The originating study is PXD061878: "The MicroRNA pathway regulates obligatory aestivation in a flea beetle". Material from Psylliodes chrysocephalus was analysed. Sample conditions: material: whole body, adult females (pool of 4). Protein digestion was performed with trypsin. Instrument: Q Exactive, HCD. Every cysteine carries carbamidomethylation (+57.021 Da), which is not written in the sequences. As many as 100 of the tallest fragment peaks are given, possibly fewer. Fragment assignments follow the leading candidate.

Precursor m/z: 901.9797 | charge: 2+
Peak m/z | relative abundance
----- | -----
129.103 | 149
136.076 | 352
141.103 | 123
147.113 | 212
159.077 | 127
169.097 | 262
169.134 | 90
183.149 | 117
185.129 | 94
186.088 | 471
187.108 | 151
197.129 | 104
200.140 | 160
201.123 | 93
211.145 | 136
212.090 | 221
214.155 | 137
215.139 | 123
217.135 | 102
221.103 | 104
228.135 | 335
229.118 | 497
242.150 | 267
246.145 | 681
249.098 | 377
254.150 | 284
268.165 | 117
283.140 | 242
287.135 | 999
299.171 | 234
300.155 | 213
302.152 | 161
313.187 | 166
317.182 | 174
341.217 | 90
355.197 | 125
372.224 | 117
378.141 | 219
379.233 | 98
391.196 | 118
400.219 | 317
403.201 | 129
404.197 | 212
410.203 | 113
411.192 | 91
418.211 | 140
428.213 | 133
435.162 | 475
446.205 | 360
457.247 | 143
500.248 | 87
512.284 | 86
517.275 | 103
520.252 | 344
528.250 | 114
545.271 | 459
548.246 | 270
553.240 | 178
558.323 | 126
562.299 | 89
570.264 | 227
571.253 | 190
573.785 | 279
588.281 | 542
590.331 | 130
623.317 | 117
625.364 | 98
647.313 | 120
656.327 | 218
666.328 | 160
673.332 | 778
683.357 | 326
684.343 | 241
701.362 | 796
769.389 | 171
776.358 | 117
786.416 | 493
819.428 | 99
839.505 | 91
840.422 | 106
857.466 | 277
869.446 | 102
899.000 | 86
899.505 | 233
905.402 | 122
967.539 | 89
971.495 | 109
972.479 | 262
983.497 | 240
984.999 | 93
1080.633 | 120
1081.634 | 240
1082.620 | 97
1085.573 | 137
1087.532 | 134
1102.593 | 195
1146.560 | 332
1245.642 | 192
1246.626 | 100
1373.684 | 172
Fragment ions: {"246.145": "y2 +NI", "317.182": "y3 +A", "558.323": "y5 +QL", "1102.593": "y10", "159.077": "b2 +TG", "287.135": "b3 +Q", "400.219": "b4 +I", "457.247": "b5 +G", "588.281": "b6 +M", "701.362": "b7 +L", "869.446": "b9 +PA", "983.497": "b10 +N", "1146.560": "b11 +Y", "1245.642": "b12 +V", "1373.684": "b13 +Q", "228.135": "y2-H2O", "229.118": "y2-NH3", "299.171": "y3-H2O", "300.155": "y3-NH3", "1085.573": "y10-NH3", "570.264": "b6-H2O", "571.253": "b6-NH3", "683.357": "b7-H2O", "684.343": "b7-NH3", "372.224": "a4", "283.140": "internal PAN", "302.152": "internal IGM", "313.187": "internal QLA", "341.217": "internal VQL", "391.196": "internal YVQ", "446.205": "internal PANY", "545.271": "internal PANYV", "673.332": "internal PANYVQ", "136.076": "Imm-Y"}
Proposed sequence: TGQIGMLPANYVQLANI
P(correct): 0.99
Chemical formula: C80H131N21O24S
Calculated mass: 1801.9397 Da
Intensity explained: 48%